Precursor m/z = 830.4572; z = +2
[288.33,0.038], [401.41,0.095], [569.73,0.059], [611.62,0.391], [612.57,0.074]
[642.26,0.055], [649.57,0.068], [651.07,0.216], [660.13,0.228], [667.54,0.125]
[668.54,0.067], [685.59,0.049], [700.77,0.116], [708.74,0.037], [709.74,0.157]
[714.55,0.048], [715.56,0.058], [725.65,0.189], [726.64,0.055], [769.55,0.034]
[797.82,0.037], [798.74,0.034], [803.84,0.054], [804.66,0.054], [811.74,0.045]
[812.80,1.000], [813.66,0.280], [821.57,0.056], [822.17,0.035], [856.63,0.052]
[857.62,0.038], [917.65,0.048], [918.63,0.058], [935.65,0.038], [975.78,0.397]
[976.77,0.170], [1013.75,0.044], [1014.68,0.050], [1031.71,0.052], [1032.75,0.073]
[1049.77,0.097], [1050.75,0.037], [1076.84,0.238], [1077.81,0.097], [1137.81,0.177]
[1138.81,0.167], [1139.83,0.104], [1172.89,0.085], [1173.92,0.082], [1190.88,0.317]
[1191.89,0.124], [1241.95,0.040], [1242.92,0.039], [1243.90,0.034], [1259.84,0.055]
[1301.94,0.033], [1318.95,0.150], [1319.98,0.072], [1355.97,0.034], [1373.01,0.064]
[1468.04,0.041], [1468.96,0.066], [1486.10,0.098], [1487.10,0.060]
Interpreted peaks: y2 288.33 | y3 401.41 | y5 611.62 | y5 iso1 612.57 | y11-H2O^2+ 651.07 | y11^2+ 660.13 | b6-H2O 667.54 | b6 685.59 | y12-H2O^2+ 700.77 | y6-NH3 708.74 | y12^2+ 709.74 | y6 725.65 | y6 iso1 726.64 | y7 812.80 | y7 iso1 813.66 | b8-H2O 917.65 | b8-NH3 918.63 | b8 935.65 | y8 975.78 | y8 iso1 976.77 | b9-H2O 1031.71 | b9-NH3 1032.75 | b9 1049.77 | b9 iso1 1050.75 | y9 1076.84 | y9 iso1 1077.81 | y10-H2O 1172.89 | y10 1190.88 | y10 iso1 1191.89 | b11-H2O 1241.95 | b11 1259.84 | y11-NH3 1301.94 | y11 1318.95 | y11 iso1 1319.98 | b12-NH3 1355.97 | b12 1373.01 | b13-H2O 1468.04 | b13-NH3 1468.96 | b13 1486.10 | b13 iso1 1487.10
Assignment: ELVQNTYSNPILIR
Certainty: 99%
Modified residues: none
Chemical formula: C74H122N20O23
Precursor error: +0.4 ppm
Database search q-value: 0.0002
Source protein: L-ascorbate peroxidase (SELMODRAFT_85469, D8R6L3)
Position in protein: 77-90
Stretches of unproven order: E1-L2, P10-I11

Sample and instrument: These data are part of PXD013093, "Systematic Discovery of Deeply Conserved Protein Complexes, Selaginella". Source species: Selaginella moellendorffii. Peptides were generated by digestion with trypsin. The spectra were recorded on Orbitrap Fusion Lumos. Fragment m/z values are accurate only to about 0.5.